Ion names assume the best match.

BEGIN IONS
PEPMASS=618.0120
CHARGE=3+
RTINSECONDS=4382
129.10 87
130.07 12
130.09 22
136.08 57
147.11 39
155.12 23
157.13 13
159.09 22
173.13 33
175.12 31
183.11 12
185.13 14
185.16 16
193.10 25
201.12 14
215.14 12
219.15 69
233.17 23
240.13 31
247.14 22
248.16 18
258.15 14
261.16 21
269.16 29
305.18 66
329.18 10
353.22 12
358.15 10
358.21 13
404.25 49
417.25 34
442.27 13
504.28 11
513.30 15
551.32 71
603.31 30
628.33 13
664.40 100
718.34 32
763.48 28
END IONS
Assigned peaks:
147.11	y1
248.16	y2
305.18	y3
404.25	y4
551.32	y5
664.40	y6
763.48	y7
247.14	b2
504.28	b4
129.10	y1-18
130.09	y1-17
358.21	b3-17
219.15	a2
157.13	int LA-28
173.13	int TV-28
183.11	int TV-18
185.13	int LA
201.12	int TV
233.17	int LF-28
240.13	int KE-18
258.15	int KE
261.16	int LF
417.25	int LFVG
442.27	int KELA
Suggested sequence: FVKELAADGGTVLFVGTK
Match probability: 99%
Alternative assignments: n/a
PTMs: none; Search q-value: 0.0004; Protein: Small ribosomal subunit protein uS2 (rpsB, A0A0B6ARJ5); Position in protein: 56-73; Protein's organism: Priestia megaterium; Measured neutral mass: 1851.014 Da; Residues whose order the peaks leave open: F1-V2, K3-E4, L5-T11

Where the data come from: The sample was taken from Priestia megaterium NBRC 15308 = ATCC 14581. Experimental condition: strain: NBRC 15308 (ATCC 14581). Proteins were cut into peptides with trypsin. Analysis was carried out on Q Exactive.